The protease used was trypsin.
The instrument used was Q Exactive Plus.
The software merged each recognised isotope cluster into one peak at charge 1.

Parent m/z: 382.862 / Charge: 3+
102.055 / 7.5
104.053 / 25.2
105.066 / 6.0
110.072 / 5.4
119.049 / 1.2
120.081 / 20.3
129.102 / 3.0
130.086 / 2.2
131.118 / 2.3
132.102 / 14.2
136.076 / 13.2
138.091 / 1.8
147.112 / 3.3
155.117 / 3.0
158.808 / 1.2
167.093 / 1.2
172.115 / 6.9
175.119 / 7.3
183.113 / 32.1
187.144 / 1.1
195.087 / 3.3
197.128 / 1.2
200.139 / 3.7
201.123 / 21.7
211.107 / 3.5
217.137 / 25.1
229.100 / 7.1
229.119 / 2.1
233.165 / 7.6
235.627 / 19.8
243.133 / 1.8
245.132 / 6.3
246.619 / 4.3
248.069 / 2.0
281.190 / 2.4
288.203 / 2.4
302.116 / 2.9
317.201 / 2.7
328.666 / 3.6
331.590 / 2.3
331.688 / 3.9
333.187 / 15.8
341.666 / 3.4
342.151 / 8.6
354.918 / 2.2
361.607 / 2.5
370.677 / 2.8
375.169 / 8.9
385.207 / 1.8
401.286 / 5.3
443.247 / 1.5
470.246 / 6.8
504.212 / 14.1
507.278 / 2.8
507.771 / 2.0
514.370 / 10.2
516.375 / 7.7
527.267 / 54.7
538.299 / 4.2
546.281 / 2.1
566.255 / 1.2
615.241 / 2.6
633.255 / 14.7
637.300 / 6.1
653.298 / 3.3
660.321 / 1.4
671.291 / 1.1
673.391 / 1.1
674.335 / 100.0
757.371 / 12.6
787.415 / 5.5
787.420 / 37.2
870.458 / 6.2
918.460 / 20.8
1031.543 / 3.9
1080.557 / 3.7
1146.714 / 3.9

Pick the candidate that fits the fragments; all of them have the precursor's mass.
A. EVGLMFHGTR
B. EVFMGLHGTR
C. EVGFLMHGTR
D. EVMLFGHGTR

Answer: D (EVMLFGHGTR).

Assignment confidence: 99%
Assigned peaks: 674.34 [y6]; 527.27 [y5]; 787.42 [y7]; 104.05 [M immonium]; 217.14 [internal ML-CO]; 201.12 [a2]; 918.46 [y8]; 120.08 [F immonium]; 235.63 [y4 2+]; 333.19 [y3]; 342.15 [b3-H2O]; 102.06 [a1]; 175.12 [y1]; 470.25 [y4]; 245.13 [internal ML]; 110.07 [H immonium]; 328.67 [y6-H2O 2+]; 211.11 [b2-H2O]; 195.09 [internal GH]; 229.12 [b2]; 385.21 [y7-H2O 2+]; 167.09 [internal GH-CO]